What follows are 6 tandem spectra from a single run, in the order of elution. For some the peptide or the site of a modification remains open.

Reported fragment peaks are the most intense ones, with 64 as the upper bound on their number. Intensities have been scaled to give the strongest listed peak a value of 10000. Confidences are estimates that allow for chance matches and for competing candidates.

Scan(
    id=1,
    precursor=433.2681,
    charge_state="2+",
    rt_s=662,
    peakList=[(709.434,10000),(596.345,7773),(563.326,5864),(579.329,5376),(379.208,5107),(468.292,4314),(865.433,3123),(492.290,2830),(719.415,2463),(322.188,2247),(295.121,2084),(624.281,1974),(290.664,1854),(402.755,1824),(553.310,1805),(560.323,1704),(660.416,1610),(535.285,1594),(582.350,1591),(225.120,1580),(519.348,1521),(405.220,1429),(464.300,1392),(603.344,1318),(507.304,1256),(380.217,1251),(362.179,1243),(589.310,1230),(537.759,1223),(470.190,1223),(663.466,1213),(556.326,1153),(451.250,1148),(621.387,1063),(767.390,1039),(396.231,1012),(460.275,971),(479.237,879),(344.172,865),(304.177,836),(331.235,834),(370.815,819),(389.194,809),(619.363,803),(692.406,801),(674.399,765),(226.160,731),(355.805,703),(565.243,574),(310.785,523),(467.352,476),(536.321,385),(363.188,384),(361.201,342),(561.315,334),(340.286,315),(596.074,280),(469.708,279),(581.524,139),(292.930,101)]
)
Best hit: GVIQHLAK 75%
Peak labels:
| m/z | ion |
|---|---|
| 709.434 | y6 |
| 596.345 | y5 |
| 579.329 | y5-NH3 |
| 379.208 | int IQH |
| 468.292 | y4 |
| 492.290 | int IQHL |
| 719.415 | b7 |
| 322.188 | int HLA |
| 331.235 | y3 |
| 692.406 | y6-NH3 |

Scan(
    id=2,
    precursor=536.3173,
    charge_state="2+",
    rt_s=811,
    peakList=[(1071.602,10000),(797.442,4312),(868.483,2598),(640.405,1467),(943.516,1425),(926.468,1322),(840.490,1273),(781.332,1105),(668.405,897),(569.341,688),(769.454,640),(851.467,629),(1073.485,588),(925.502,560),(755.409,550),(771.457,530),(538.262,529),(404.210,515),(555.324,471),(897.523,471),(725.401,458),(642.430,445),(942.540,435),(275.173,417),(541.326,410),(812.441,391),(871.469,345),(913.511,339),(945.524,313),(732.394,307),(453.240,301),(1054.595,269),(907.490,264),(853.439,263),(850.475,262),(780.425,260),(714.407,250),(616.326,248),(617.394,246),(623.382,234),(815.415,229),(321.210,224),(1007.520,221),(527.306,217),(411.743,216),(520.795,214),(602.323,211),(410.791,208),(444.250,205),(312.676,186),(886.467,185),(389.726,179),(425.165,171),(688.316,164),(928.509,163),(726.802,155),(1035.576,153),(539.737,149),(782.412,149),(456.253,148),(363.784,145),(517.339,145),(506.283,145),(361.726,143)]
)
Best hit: AIREVVEAGK 75%
Peak labels:
| m/z | ion |
|---|---|
| 1071.602 | prec |
| 797.442 | b7 |
| 868.483 | b8 |
| 840.490 | a8 |
| 668.405 | b6 |
| 569.341 | b5 |
| 769.454 | a7 |
| 851.467 | b8-NH3 |
| 925.502 | b9 |
| 404.210 | y4 |
| 275.173 | y3 |
| 453.240 | b4-NH3 |
| 907.490 | b9-H2O |
| 850.475 | b8-H2O |
| 780.425 | b7-NH3 |
| 527.306 | prec-H2O^2+ |
| 444.250 | y8^2+ |

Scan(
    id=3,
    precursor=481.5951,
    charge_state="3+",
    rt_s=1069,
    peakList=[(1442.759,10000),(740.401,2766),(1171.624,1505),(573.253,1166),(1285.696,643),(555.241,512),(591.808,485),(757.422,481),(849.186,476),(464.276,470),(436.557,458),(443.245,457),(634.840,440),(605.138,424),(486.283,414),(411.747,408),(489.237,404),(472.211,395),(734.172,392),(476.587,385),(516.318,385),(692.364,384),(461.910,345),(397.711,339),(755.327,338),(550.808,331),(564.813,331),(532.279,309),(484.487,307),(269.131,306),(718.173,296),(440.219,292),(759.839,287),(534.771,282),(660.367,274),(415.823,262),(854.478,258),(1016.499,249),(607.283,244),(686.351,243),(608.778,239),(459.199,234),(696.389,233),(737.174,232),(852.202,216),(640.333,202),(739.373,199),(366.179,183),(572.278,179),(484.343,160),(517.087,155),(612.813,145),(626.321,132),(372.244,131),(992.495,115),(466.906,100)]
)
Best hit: not identified

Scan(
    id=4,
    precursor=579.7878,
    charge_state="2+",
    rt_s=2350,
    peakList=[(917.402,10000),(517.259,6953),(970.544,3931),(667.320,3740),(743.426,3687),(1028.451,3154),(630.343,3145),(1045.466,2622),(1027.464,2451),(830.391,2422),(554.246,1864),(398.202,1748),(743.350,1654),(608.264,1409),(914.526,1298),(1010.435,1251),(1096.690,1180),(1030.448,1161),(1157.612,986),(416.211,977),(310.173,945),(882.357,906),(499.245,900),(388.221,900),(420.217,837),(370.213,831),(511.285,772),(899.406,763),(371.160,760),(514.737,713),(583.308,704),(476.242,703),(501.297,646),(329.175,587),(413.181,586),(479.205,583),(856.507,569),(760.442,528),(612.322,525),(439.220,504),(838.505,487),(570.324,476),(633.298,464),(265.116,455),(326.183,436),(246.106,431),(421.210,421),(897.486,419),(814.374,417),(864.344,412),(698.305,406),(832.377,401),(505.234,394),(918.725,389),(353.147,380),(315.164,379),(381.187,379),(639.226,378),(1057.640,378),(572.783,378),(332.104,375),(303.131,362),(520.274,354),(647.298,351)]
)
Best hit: LQSYLDEYK 98%
Mods: none | Formula: C53H79N11O18 | Monoisotopic mass: 1157.5605 Da | Precursor mass error: +0.5 ppm | Bonds covered: 7 of 8
Peak labels:
| m/z | ion |
|---|---|
| 917.402 | y7 |
| 667.320 | y5 |
| 1028.451 | y8-NH3 |
| 1045.466 | y8 |
| 1027.464 | y8-H2O |
| 830.391 | y6 |
| 554.246 | y4 |
| 310.173 | y2 |
| 899.406 | y7-H2O |
| 514.737 | y8-NH3^2+ |
| 329.175 | b3 |
| 439.220 | y3 |
| 421.210 | y3-H2O |
| 832.377 | b7-NH3 |

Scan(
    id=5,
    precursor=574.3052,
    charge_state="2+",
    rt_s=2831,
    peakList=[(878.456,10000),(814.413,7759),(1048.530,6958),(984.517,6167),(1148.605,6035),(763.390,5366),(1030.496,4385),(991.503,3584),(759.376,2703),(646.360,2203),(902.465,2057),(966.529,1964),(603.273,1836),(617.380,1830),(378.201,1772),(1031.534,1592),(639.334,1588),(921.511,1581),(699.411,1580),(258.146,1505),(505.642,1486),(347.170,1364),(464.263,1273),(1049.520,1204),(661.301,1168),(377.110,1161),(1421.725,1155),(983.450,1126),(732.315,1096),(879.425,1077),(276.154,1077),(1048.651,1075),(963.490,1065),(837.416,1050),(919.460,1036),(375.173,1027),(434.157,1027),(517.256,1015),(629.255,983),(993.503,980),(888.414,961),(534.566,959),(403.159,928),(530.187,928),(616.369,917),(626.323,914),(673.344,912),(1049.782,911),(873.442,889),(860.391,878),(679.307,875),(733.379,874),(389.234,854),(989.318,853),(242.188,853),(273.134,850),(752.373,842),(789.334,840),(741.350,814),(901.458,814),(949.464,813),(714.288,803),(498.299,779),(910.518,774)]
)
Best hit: VGIDM(+15.99)NLLEK 85%
Mods: oxidation on M5 | Formula: C49H86N12O17S | Monoisotopic mass: 1146.5955 Da | Precursor mass error: +0.3 ppm | Bonds covered: 6 of 9
Peak labels:
| m/z | ion |
|---|---|
| 1048.530 | y9 |
| 763.390 | y6 |
| 991.503 | y8 |
| 759.376 | b7 |
| 258.146 | y2-H2O |
| 377.110 | int DM(+15.99)N |
| 276.154 | y2 |
| 629.255 | b6-NH3 |
| 616.369 | y5 |
| 389.234 | y3 |
| 242.188 | a3 |
| 741.350 | b7-H2O |

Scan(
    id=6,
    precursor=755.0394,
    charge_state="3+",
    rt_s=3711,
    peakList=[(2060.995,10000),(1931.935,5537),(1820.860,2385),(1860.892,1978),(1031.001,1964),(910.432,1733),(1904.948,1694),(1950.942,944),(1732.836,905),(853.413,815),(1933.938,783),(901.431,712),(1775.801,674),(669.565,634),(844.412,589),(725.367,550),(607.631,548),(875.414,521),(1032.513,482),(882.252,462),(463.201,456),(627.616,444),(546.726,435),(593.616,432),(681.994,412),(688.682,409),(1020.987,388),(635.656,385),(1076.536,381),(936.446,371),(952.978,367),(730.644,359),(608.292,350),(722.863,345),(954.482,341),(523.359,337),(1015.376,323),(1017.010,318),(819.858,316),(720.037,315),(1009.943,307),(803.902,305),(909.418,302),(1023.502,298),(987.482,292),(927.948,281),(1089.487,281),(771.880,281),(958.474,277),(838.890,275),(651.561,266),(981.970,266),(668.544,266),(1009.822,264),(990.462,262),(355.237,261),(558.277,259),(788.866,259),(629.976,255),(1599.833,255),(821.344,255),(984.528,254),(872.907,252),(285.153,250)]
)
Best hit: unknown

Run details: Proteins were proteolysed with trypsin. Mass spectrometer used: timsTOF Pro.